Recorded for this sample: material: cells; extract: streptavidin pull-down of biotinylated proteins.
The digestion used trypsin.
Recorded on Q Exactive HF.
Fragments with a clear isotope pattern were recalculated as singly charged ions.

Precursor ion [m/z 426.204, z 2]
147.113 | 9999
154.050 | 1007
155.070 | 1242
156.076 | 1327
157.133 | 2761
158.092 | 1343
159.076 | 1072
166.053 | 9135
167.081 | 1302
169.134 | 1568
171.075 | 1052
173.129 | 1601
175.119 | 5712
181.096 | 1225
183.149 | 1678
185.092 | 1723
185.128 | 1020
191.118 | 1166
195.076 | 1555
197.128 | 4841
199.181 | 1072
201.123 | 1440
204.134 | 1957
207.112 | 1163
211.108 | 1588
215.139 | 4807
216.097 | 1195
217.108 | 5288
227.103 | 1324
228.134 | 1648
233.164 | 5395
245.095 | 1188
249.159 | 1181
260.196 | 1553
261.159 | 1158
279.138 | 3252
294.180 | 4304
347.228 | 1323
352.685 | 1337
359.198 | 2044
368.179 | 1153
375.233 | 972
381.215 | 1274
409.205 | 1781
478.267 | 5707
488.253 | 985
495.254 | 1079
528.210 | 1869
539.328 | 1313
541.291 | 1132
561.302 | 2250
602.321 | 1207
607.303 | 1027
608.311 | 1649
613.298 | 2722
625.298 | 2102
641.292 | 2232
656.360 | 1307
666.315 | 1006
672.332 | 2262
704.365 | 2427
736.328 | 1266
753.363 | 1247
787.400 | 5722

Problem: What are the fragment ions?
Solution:
| m/z | ion |
|---|---|
| 147.113 | y1 +K |
| 260.196 | y2 +I |
| 347.228 | y3 +S |
| 478.267 | y4 +M |
| 704.365 | y6 +PE |
| 352.685 | y6++ |
| 245.095 | b2 +M[Oxidation]P |
| 181.096 | b2-CH4SO |
| 528.210 | b5-CH4SO |
| 641.292 | b6-CH4SO |

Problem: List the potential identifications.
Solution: M[Oxidation]PEMSIK - 99%

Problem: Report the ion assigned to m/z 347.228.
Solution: mz=347.228; ion=y3; description=the last 3 residues (SIK), charge 1+

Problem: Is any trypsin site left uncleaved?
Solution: None present.

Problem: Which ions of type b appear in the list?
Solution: b2.